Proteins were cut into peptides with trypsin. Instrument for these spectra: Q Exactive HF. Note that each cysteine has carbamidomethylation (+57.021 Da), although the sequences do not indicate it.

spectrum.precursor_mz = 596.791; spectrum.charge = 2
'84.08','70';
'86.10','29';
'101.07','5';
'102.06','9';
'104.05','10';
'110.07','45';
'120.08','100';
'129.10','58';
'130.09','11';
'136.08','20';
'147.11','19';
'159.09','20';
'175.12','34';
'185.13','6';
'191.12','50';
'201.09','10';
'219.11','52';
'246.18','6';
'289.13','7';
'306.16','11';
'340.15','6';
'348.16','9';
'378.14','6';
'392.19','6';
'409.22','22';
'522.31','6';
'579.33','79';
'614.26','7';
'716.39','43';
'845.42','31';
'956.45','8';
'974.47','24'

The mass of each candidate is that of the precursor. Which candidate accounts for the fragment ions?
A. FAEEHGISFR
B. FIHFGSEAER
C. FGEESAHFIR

Pick A, FAEEHGISFR. b and y ions matched to peaks: 10 for A, 1 for B and 1 for C.

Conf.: 99%
Assigned peaks: 86.10 imm L/I, 102.06 imm E, 110.07 imm H, 120.08 imm F, 175.12 y1+, 191.12 a2+, 201.09 int(AE), 219.11 b2+, 348.16 b3+, 392.19 y3-NH3+, 409.22 y3+, 522.31 y4+, 579.33 y5+, 614.26 b5+, 716.39 y6+, 845.42 y7+, 956.45 y8-H2O+, 974.47 y8+